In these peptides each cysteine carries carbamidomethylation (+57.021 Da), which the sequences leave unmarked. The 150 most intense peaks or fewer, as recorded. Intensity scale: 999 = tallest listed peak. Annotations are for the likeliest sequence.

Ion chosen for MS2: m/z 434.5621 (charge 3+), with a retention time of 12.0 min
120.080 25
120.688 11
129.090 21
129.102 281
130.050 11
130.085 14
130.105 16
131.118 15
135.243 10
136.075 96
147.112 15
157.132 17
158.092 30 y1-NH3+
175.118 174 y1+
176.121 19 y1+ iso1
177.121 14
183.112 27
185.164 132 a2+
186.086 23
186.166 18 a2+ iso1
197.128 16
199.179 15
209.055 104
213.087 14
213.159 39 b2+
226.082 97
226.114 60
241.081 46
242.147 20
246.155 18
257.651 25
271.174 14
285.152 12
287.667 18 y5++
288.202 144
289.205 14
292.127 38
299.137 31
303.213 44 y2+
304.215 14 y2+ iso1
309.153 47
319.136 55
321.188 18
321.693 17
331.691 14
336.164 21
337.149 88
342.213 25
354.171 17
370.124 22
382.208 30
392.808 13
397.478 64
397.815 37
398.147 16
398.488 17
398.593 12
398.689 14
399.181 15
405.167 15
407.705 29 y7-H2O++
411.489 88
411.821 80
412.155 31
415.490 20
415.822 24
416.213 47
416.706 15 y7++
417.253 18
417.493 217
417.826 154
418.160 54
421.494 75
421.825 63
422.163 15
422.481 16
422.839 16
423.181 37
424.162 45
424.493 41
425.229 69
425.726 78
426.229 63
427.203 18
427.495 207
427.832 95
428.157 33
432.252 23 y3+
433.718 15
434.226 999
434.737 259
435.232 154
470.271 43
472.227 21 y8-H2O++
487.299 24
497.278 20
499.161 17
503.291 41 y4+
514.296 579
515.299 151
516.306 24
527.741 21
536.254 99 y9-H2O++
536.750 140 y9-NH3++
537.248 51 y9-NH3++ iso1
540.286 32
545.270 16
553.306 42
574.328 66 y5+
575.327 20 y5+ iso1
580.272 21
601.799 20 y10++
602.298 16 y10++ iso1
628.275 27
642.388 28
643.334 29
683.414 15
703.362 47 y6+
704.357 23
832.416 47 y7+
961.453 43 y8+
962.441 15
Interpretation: VLQEEEAAEKR 0.99
Mods: none
Precursor mass error: +1.7 ppm
Matched intensity: 16%
Backbone bonds with an ion: 10 of 10
Organism: Caenorhabditis elegans
Observed mass: 1300.664 Da

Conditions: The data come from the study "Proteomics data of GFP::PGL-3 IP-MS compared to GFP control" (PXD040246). Organism(s): Caenorhabditis elegans. Proteolytic enzyme: trypsin. Recorded with HCD fragmentation (instrument: Orbitrap Exploris 480).